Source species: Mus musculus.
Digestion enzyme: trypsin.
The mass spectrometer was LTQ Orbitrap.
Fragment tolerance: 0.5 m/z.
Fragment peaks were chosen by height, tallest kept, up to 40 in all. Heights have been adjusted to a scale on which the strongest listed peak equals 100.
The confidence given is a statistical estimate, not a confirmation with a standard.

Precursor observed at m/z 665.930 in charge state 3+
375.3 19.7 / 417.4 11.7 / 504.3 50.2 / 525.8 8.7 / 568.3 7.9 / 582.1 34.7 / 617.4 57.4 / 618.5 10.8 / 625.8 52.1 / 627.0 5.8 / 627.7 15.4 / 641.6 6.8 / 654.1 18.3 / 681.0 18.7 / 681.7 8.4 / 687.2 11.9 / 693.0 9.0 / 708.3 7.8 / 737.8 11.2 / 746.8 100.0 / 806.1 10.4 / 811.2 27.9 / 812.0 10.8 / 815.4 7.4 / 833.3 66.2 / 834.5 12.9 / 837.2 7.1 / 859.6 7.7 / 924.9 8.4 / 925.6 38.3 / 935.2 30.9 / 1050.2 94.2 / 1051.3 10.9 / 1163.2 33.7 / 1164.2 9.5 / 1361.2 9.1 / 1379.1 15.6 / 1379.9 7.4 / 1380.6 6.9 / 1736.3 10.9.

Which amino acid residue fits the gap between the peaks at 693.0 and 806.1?
Measured gap 113.1 versus residue mass 113.1: a match to leucine or isoleucine (L/I).

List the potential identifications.
1. NDS[Phospho]S[Phospho]ELEDLSELEDLK | almost certain, 99%

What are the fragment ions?
m/z 375.3: y3
m/z 504.3: y4
m/z 617.4: y5
m/z 833.3: y7
m/z 417.4: y7++
m/z 693.0: b5
m/z 806.1: b6
m/z 935.2: b7
m/z 1050.2: b8
m/z 525.8: b8++
m/z 1163.2: b9
m/z 582.1: b9++
m/z 625.8: b10++
m/z 746.8: b12++
m/z 811.2: b13++
m/z 925.6: b15++
m/z 815.4: y7-H2O
m/z 837.2: b7-H3PO4
m/z 1361.2: b11-H2O
m/z 641.6: b11-H3PO4++
m/z 681.0: b11-H2O++
m/z 737.8: b12-H2O++
m/z 859.6: b14-H2O++
m/z 618.5: y5 isotope
m/z 834.5: y7 isotope
m/z 1051.3: b8 isotope
m/z 1164.2: b9 isotope

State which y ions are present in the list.
y3, y4, y5 and y7.

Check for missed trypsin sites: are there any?
No site was missed.